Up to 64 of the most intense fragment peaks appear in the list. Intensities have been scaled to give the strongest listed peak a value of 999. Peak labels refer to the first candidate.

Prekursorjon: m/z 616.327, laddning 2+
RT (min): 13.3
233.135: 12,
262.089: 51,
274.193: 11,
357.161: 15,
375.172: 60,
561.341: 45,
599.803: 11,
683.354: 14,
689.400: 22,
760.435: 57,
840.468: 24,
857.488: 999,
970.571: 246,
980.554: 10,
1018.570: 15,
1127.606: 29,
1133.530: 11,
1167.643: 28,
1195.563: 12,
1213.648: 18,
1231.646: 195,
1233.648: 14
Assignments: [(262.089, "b2+"), (274.193, "y2+"), (357.161, "b3-H2O+"), (375.172, "b3+"), (561.341, "y5+"), (689.400, "y6+"), (760.435, "y7+"), (840.468, "y8-NH3+"), (857.488, "y8+"), (970.571, "y9+"), (1231.646, "p+")]
Putative peptide: NM[Oxidation]LPAQSTVVR
Confidence: secure, 99%
Mods: oxidation on M2; Theoretical neutral mass: 1230.6391 Da; Backbone bonds with an ion: 6 of 10; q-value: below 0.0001; Residues the ladder does not order: N1-M2, S7-V9, V10-R11

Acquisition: Source species: Phytophthora nicotianae. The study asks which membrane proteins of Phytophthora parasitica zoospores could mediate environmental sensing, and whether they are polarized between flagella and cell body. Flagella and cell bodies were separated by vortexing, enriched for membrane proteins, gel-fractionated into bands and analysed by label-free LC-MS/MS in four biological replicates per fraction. Sample details: material: zoospore flagella membrane fraction; time: zoospore stage; medium: V8 liquid medium, then 2% water agar for 7 days, zoospores released in water; extract: membrane-enriched (Mem-PER), SDS-PAGE gel band in-gel tryptic digest. The protease used was trypsin. The mass spectrometer was timsTOF Pro.